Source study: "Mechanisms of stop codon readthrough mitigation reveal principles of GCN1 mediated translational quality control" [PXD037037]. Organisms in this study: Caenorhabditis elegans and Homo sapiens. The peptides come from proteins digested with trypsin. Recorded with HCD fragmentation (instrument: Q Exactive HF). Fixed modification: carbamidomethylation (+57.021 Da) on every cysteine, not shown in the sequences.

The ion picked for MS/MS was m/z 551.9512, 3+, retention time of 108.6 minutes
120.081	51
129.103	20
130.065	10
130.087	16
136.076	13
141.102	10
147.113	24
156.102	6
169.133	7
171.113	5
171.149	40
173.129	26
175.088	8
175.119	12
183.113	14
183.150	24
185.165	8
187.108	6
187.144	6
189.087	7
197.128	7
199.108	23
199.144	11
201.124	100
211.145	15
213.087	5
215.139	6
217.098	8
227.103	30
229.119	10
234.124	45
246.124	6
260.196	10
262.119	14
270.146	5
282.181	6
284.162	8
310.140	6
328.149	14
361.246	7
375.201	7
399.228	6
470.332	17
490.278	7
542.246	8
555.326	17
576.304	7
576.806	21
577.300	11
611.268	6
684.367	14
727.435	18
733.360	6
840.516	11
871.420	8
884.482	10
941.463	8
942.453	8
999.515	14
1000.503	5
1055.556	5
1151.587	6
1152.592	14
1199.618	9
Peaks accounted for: 129.10 = y1-18; 130.09 = y1-17; 147.11 = y1; 201.12 = a2; 229.12 = b2; 260.20 = y2; 310.14 = PET-18 internal; 328.15 = PET internal; 361.25 = y3; 399.23 = y7^2; 542.25 = PETVD internal; 555.33 = y5; 684.37 = y6; 884.48 = y8; 999.52 = y9; 1199.62 = y11
Putative peptide: DLPETVDSLEGHTLK
Confidence in the match: high
Modified residues: none
Error: +3.6 ppm
Protein: Protein containing ALS2cr12 (ALS2CR12) signature (pals-6, O45258)
Precursor neutral mass: 1652.832 Da
Order not shown by the fragments: D1-L2, P3-E4, T5-V6, G11-H12